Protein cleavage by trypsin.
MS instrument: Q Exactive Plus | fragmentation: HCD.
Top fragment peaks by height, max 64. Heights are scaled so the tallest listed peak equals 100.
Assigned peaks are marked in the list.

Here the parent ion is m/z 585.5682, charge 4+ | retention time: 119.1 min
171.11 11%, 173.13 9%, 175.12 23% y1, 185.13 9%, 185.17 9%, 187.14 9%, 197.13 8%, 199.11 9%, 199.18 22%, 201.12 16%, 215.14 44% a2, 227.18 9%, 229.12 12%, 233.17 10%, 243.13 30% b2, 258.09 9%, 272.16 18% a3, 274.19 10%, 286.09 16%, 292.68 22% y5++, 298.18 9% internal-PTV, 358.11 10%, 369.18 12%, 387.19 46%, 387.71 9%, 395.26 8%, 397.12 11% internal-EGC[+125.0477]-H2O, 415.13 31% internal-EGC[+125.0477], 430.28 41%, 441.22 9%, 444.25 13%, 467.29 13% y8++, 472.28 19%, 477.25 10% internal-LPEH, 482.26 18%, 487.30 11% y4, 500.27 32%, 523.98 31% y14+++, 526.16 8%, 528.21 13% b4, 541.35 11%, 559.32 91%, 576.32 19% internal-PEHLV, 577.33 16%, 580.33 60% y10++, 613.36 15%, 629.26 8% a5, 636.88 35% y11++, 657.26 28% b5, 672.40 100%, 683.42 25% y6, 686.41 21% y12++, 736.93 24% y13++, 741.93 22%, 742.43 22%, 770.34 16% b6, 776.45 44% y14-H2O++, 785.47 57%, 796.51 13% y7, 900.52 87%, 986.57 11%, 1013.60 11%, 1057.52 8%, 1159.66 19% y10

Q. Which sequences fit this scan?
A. LEGC[+125.0477]ELPTVLPEHLVPPSKR
Match probability: 99%
Could also be: -

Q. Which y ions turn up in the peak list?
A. y1, y4, y5, y6, y7, y8, y10, y11, y12, y13 and y14.